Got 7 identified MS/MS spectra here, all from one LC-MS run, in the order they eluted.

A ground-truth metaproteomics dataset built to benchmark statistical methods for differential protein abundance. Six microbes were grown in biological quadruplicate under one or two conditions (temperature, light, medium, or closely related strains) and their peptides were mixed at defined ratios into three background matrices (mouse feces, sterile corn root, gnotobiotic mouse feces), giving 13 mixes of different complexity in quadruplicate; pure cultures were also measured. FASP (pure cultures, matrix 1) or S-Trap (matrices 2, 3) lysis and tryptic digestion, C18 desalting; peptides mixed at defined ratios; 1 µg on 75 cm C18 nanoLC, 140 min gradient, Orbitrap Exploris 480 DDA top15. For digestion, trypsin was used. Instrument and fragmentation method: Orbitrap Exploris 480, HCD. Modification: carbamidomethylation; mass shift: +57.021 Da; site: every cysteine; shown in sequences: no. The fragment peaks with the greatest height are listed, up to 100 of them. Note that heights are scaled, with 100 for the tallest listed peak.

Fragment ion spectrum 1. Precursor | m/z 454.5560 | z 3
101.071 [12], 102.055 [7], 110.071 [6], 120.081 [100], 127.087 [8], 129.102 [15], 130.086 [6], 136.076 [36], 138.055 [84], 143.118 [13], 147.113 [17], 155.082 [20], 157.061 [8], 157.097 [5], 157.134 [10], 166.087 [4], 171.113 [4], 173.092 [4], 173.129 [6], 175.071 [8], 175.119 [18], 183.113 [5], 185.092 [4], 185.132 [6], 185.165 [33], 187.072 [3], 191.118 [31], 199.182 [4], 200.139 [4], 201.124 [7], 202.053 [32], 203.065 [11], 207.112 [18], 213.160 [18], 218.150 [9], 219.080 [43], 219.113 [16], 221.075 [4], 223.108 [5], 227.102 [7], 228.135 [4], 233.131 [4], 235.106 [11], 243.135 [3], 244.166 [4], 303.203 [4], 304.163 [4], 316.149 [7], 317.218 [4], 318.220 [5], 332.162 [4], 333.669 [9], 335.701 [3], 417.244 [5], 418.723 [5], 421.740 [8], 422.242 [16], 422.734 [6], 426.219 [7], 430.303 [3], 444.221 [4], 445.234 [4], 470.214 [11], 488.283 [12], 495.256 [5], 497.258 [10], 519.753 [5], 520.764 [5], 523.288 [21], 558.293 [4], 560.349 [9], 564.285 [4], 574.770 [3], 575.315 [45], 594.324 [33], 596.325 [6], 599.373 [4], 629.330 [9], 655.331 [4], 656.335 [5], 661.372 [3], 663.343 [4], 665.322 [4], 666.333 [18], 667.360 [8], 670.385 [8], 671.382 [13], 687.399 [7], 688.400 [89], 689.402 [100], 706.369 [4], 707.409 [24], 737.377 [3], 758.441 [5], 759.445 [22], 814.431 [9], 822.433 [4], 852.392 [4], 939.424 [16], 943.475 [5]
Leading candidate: YASPEFAVAHGGR, probability 0.99
Molecular formula: C61H88N18O18
Share of listed intensity explained: 19%
Backbone bonds with an ion: 9 of 12
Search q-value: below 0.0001
Residues the ladder does not order: Y1-A2, H10-G12
Fragment annotation: 175.119 y1 +R | 426.219 y4 +HGG | 497.258 y5 +A | 596.325 y6 +V | 667.360 y7 +A | 814.431 y8 +F | 943.475 y9 +E | 520.764 y10^2+ +P | 564.285 y11^2+ +S | 235.106 b2 +YA | 207.112 a2 | 102.055 immonium E | 110.071 immonium H | 120.081 immonium F | 136.076 immonium Y
Likely interfering peptide: SDLAGYGVK/2 at m/z 455.24, with 147.113 y1 | 203.065 b2 | 303.203 y3 | 316.149 b3 | 523.288 y5 | 594.324 y6 | 707.409 y7 | 822.433 y8

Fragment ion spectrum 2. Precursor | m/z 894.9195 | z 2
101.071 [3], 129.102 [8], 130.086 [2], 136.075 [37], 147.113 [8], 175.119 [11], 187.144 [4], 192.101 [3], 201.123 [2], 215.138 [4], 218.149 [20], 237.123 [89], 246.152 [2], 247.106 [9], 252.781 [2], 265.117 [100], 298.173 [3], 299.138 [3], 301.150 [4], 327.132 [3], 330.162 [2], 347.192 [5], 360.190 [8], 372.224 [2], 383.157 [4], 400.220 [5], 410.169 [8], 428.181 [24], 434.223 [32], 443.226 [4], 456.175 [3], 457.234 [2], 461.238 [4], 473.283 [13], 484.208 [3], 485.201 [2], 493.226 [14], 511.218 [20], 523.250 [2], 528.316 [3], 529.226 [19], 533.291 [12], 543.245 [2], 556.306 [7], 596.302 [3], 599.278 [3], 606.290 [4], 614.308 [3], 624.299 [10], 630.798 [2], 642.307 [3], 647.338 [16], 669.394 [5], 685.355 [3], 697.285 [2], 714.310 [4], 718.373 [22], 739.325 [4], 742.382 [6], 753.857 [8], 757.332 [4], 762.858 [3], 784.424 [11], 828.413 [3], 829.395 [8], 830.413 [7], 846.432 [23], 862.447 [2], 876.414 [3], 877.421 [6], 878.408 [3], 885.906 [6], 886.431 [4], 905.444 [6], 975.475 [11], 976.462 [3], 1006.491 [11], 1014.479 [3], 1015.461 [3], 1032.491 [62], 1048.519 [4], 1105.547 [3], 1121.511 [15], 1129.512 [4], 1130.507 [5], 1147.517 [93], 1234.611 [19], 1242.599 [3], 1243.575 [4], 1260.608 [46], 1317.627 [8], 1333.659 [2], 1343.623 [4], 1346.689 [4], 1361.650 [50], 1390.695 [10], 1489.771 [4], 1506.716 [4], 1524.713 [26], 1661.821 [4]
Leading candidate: TYYTLDGEQANVSEAK, probability 0.99
Molecular formula: C77H117N19O30
Share of listed intensity explained: 78%
Backbone bonds with an ion: 14 of 15
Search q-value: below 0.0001
Residues the ladder does not order: T1-Y2
Fragment annotation: 147.113 y1 +K | 218.149 y2 +A | 347.192 y3 +E | 434.223 y4 +S | 533.291 y5 +V | 647.338 y6 +N | 718.373 y7 +A | 846.432 y8 +Q | 975.475 y9 +E | 1032.491 y10 +G | 1147.517 y11 +D | 1260.608 y12 +L | 630.798 y12^2+ | 1361.650 y13 +T | 1524.713 y14 +Y | 762.858 y14^2+ | 265.117 b2 +TY | 428.181 b3 +Y | 529.226 b4 +T | 642.307 b5 +L | 757.332 b6 +D | 129.102 y1-H2O | 130.086 y1-NH3 | 201.123 y2-NH3 | 330.162 y3-NH3 | 828.413 y8-H2O | 829.395 y8-NH3 | 1014.479 y10-H2O | 1015.461 y10-NH3 | 1129.512 y11-H2O | 1130.507 y11-NH3 | 1242.599 y12-H2O | 1243.575 y12-NH3 | 1343.623 y13-H2O | 1506.716 y14-H2O | 753.857 y14-H2O^2+ | 247.106 b2-H2O | 410.169 b3-H2O | 511.218 b4-H2O | 624.299 b5-H2O | 739.325 b6-H2O | 237.123 a2 | 885.906 precursor-H2O^2+ | 187.144 int(TL-CO) | 215.138 int(TL) | 299.138 int(YY-CO) | 301.150 int(NVS) | 327.132 int(YY) | 493.226 int(YTLD) | 101.071 immonium Q | 136.075 immonium Y

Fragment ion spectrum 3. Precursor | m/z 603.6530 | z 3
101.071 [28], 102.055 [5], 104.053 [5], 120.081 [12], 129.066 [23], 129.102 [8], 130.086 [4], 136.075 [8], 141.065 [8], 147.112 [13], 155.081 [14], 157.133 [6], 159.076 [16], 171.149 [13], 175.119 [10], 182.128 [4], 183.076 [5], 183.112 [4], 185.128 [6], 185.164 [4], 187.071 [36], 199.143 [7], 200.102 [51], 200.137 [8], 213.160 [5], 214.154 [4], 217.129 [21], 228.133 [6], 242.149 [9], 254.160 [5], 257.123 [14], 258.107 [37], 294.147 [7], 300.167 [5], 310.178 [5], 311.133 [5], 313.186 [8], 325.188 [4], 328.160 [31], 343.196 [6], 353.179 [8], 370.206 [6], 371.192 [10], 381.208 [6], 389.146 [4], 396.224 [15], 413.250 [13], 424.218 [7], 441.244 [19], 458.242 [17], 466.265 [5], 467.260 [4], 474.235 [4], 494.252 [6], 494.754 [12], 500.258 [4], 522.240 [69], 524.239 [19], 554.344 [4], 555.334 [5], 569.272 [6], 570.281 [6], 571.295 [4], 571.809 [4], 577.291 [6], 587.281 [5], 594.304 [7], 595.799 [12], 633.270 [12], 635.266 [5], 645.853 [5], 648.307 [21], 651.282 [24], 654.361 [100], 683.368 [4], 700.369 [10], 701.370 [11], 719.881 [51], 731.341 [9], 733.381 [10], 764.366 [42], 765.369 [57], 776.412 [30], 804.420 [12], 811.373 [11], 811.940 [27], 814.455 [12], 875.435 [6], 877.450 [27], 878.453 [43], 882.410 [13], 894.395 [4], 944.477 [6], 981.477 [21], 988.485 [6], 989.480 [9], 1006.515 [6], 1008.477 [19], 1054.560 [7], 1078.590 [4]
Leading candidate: GEALMPRPLIQGGGQER, probability 0.90
Molecular formula: C76H129N25O24S
Share of listed intensity explained: 26%
Backbone bonds with an ion: 7 of 16
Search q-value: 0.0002
Residues the ladder does not order: G1-E2, P6-R7, P8-I10, Q11-E16
Fragment annotation: 175.119 y1 +R | 731.341 y7 | 1054.560 y10 +PLI | 654.361 y12^2+ +PR | 719.881 y13^2+ +M | 811.940 y15^2+ +AL | 187.071 b2 +GE | 258.107 b3 +A | 371.192 b4 +L | 645.853 y12-NH3^2+ | 353.179 b4-H2O | 159.076 a2 | 343.196 a4 | 101.071 immonium Q | 102.055 immonium E | 104.053 immonium M
Likely interfering peptide: AGAQLLEPMM(ox)K/2 at m/z 602.81, with 129.066 b2 | 147.112 y1 | 200.102 b3 | 294.147 y2 | 328.160 b4 | 441.244 b5 | 522.240 y4 | 651.282 y5 | 683.368 b7 | 764.366 y6 | 877.450 y7

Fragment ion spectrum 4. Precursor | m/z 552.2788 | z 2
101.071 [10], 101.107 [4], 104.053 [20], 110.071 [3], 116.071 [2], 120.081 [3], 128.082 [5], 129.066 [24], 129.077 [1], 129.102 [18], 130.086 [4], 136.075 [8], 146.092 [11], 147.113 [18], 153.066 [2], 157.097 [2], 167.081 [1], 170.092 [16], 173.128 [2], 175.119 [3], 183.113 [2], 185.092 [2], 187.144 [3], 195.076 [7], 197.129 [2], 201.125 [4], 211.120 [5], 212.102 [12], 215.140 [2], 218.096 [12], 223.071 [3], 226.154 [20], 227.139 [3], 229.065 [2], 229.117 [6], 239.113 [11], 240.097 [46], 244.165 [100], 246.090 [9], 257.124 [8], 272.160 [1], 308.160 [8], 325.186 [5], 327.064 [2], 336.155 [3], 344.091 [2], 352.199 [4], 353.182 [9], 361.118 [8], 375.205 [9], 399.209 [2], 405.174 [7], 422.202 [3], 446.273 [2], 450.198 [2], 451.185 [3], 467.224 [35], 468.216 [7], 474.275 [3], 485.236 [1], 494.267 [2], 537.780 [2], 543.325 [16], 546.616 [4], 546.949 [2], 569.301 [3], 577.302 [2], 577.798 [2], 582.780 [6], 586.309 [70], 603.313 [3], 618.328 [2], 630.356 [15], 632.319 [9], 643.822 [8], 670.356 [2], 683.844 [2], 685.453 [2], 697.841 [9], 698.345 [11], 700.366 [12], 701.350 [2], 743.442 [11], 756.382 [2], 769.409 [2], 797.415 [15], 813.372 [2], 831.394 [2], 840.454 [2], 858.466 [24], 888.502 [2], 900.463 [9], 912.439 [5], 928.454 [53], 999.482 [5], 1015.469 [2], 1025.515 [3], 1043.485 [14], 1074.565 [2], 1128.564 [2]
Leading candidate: NMDLSPTGIR, probability 0.90
Molecular formula: C45H78N14O16S
Share of listed intensity explained: 14%
Backbone bonds with an ion: 6 of 9
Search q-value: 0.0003
Residues the ladder does not order: N1-M2, T7-I9
Fragment annotation: 175.119 y1 +R | 446.273 y4 +TGI | 543.325 y5 +P | 630.356 y6 +S | 743.442 y7 +L | 858.466 y8 +D | 246.090 b2 +NM | 361.118 b3 +D | 840.454 y8-H2O | 229.065 b2-NH3 | 344.091 b3-NH3 | 218.096 a2 | 104.053 immonium M
Likely interfering peptide: QQLDPSLRDEVMPK/3 at m/z 552.62, with 147.113 y1 | 244.165 y2 | 257.124 b2 | 375.205 y3 | 474.275 y4 | 485.236 b4 | 603.313 y5 | 1074.565 y9

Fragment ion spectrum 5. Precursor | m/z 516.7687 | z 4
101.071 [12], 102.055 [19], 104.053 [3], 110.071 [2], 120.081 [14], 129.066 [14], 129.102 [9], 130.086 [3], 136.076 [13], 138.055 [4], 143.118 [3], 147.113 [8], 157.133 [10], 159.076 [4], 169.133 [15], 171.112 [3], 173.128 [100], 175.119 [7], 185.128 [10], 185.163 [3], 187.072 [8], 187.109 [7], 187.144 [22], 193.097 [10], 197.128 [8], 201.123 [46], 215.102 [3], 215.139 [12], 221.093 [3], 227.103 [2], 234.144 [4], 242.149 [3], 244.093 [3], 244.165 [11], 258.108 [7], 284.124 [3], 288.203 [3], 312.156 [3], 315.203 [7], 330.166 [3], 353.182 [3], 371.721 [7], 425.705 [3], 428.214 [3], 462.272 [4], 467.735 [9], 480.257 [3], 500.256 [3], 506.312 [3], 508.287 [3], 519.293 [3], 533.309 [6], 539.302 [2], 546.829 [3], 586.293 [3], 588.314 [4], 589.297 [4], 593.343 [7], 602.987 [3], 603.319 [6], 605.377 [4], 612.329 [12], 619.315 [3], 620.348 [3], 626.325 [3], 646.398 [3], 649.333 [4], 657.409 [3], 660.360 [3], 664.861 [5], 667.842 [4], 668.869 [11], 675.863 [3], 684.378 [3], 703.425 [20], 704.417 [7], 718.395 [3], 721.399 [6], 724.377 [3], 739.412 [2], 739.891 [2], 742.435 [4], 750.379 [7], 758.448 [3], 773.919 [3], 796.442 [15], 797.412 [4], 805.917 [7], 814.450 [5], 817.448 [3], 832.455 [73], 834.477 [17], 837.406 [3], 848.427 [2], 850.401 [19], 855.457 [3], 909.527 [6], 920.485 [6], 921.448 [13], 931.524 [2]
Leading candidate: AGEPVDQQM(ox)ELLRPHLSK, probability 0.90
Molecular formula: C88H146N26O29S
Share of listed intensity explained: 15%
Backbone bonds with an ion: 9 of 17
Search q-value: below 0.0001
Residues the ladder does not order: A1-G2, D6-Q7, E10-L16
Fragment annotation: 147.113 y1 +K | 234.144 y2 +S | 546.829 y9^2+ | 620.348 y10^2+ +M(ox) | 684.378 y11^2+ +Q | 805.917 y13^2+ +DQ | 855.457 y14^2+ +V | 602.987 y15^3+ +P | 129.066 b2 +AG | 258.108 b3 +E | 129.102 y1-H2O | 130.086 y1-NH3 | 675.863 y11-NH3^2+ | 739.891 y12-NH3^2+ | 773.919 y13-CH4SO^2+ | 797.412 y13-NH3^2+ | 101.071 a2 | 102.055 immonium E | 104.053 immonium M | 110.071 immonium H | 603.319 y15^3+ isotope
Likely interfering peptide: TVEGLAFAPK/2 at m/z 516.79, with 201.123 b2 | 244.165 y2 | 315.203 y3 | 330.166 b3 | 462.272 y4 | 533.309 y5 | 832.455 y8 | 931.524 y9

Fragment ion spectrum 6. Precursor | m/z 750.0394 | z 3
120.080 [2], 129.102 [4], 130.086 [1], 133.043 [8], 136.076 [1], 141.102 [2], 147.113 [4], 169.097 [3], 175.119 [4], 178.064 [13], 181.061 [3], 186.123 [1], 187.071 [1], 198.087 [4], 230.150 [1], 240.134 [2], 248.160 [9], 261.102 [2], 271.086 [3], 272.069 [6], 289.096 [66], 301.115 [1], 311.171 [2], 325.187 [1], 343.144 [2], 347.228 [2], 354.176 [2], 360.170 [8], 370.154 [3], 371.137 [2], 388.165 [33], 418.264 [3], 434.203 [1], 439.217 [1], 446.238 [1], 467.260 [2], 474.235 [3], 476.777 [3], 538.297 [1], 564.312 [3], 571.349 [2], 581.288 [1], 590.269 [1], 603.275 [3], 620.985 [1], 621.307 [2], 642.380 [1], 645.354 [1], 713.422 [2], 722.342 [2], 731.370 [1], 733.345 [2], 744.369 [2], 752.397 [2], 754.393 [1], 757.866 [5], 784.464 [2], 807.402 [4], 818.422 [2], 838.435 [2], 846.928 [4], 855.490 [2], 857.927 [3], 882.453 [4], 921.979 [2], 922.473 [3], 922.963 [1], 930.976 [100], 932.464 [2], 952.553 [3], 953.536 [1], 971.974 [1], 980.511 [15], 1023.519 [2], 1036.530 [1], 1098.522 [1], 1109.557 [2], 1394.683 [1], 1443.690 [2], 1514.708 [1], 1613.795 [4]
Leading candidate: CQVPAGGALAVDRDGFSEAVTK, probability 0.99
Molecular formula: C95H154N28O33S
Share of listed intensity explained: 74%
Backbone bonds with an ion: 13 of 21
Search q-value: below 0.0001
Residues the ladder does not order: C1-Q2, G7-A8, A10-D12, R13-D14, G15-E18
Fragment annotation: 147.113 y1 +K | 248.160 y2 +T | 347.228 y3 +V | 418.264 y4 +A | 838.435 y8 | 1109.557 y10 +RD | 1394.683 y13 +AVD | 754.393 y14^2+ +L | 818.422 y16^2+ +GA | 846.928 y17^2+ +G | 882.453 y18^2+ +A | 930.976 y19^2+ +P | 620.985 y19^3+ | 980.511 y20^2+ +V | 289.096 b2 +CQ | 388.165 b3 +V | 129.102 y1-H2O | 130.086 y1-NH3 | 230.150 y2-H2O | 921.979 y19-H2O^2+ | 922.473 y19-NH3^2+ | 271.086 b2-H2O | 272.069 b2-NH3 | 370.154 b3-H2O | 371.137 b3-NH3 | 133.043 a1 | 261.102 a2 | 360.170 a3 | 744.369 precursor-NH3^3+ | 141.102 int(PA-CO) | 169.097 int(PA) | 325.187 int(QVP) | 354.176 int(PAGGA) | 467.260 int(PAGGAL) | 120.080 immonium F

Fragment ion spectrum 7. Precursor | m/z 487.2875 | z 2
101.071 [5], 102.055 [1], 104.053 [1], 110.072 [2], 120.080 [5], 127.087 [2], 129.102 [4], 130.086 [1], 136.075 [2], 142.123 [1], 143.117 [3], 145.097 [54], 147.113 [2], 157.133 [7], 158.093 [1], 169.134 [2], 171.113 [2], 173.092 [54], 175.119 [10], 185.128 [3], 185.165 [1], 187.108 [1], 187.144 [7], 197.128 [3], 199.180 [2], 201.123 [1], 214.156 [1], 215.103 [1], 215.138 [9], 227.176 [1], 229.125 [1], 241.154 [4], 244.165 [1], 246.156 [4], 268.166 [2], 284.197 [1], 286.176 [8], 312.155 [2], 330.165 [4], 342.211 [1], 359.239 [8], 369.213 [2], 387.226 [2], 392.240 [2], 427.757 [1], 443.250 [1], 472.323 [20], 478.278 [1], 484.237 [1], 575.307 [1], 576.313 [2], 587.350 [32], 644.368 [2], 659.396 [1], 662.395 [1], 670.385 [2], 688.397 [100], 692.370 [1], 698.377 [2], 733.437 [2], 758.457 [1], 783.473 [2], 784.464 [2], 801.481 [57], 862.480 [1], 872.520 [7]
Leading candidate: TAITDIIAR, probability 0.99
Molecular formula: C42H76N12O14
Share of listed intensity explained: 87%
Backbone bonds with an ion: 8 of 8
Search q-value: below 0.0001
Residues the ladder does not order: none
Fragment annotation: 175.119 y1 +R | 246.156 y2 +A | 359.239 y3 +I | 472.323 y4 +I | 587.350 y5 +D | 688.397 y6 +T | 801.481 y7 +I | 872.520 y8 +A | 173.092 b2 +TA | 286.176 b3 +I | 387.226 b4 +T | 158.093 y1-NH3 | 342.211 y3-NH3 | 670.385 y6-H2O | 783.473 y7-H2O | 392.240 y7-H2O^2+ | 427.757 y8-H2O^2+ | 268.166 b3-H2O | 369.213 b4-H2O | 484.237 b5-H2O | 145.097 a2 | 478.278 precursor-H2O^2+ | 157.133 int(AI-CO) | 185.128 int(AI) | 187.144 int(IT-CO) | 197.128 int(IT-H2O) | 199.180 int(II-CO) | 215.138 int(IT) | 227.176 int(II) | 312.155 int(ITD-H2O) | 330.165 int(ITD) | 443.250 int(ITDI)